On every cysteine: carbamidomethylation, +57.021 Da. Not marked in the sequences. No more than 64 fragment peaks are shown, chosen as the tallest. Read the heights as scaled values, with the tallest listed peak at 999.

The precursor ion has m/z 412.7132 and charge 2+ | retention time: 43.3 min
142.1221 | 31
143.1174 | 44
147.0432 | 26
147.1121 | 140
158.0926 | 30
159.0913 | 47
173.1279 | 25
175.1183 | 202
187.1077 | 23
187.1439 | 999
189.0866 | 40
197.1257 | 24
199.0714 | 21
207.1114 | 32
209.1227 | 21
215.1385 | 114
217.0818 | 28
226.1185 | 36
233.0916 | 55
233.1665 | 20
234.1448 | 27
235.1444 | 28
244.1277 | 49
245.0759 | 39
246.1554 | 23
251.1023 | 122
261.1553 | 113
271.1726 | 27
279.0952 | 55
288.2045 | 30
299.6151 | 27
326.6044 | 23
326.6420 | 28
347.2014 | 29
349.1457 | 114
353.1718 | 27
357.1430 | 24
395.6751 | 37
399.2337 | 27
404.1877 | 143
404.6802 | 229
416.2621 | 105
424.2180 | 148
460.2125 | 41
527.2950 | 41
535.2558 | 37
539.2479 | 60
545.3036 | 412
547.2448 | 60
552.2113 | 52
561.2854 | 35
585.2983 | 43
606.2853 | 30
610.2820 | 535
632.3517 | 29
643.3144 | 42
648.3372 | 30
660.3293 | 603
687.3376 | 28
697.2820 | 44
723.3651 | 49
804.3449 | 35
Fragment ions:
mz,ion
147.11,y1 +K
261.16,y2 +N
424.22,y3 +Y
539.25,y4 +D
610.28,y5 +A
723.37,y6 +L
215.14,b2 +TL
244.13,y2-NH3
197.13,b2-H2O
187.14,a2
Proposed peptides:
1. TLADYNK - 0.90
Modifications: none
Molecular formula: C36H57N9O13
Mass error: +5.2 ppm
Explained intensity: 40%
Bond coverage: 6 of 6
Source protein: Molybdopterin oxidoreductase (B9G79_10835, A0A1Z3N9A3)
Protein positions: 766-772
Specificity: one end was not made by the enzyme
Stretches of unproven order: none

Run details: Conditions of this sample: organism: Bdellovibrio bacteriovorus; material: cells; extract: whole cell extract; method: Q Exactive, HCD, 120 min gradient. Digestion protease: trypsin. Fragment ions were generated by HCD.